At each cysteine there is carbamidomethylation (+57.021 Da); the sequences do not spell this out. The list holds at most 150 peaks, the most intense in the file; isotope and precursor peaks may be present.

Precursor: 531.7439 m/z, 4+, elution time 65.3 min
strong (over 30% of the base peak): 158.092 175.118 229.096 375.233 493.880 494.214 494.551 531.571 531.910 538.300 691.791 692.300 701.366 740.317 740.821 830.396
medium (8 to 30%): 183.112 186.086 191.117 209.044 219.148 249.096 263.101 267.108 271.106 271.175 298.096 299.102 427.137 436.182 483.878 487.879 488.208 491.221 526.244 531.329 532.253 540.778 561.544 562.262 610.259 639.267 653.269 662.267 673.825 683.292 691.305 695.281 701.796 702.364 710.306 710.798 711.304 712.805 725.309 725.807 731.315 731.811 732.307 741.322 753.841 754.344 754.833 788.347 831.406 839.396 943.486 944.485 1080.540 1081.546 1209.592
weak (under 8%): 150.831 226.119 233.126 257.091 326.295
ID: NAFDGICHEHLEYYSLR
Conf.: almost certain, 99%
Could also be: -
Molecular formula: C94H134N26O29S
Monoisotopic mass: 2122.9531 Da
Mass error: -3.1 ppm
Cleavages seen: 11 of 16
From protein: C-methyltransferase (NITMOv2_3502, A0A0K2GGB2)
Location: 217-233
Taxon: Nitrospira moscoviensis
Neutral mass: 2122.946 Da
Order not fixed by the main ion series: N1-A2, F3-I6, S15-L16
Peak annotations: {"158.092": "a2", "175.118": "y1", "186.086": "b2", "271.175": "y2-17", "375.233": "y3", "427.137": "internal CHE", "538.300": "y4", "540.778": "y8^2", "639.267": "b11-17^2", "673.825": "y10^2", "701.366": "y5", "702.364": "y5+i", "753.841": "y11^2", "754.344": "y11^2+i", "830.396": "y6", "831.406": "y6+i", "943.486": "y7", "944.485": "y7+i", "1080.540": "y8", "1081.546": "y8+i", "1209.592": "y9"}

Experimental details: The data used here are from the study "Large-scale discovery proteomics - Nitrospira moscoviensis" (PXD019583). Derived from Nitrospira moscoviensis. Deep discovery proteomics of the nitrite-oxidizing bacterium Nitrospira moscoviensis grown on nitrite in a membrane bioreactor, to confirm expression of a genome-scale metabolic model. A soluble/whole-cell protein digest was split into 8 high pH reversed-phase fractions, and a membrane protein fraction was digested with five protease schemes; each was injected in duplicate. Soluble proteins: bead/sonication lysis, TCA precipitation, urea, DTT/IAM, trypsin, high pH RP fractionation (8 fractions). Membranes: French press, ultracentrifugation, DDM solubilisation, LysC/trypsin/chymotrypsin digests, Oasis HLB. Nano-LC DDA on Q Exactive Plus, duplicate injections. Sample conditions: run type: fraction series; strain: M-1; genome: NZ_CP011801.1; material: cells; medium: NOB mineral salts medium with nitrite; setting: membrane bioreactor, steady state; extract: soluble protein fraction, high pH reversed-phase fractionated; fraction: high pH fraction 5. Digestion protease: trypsin.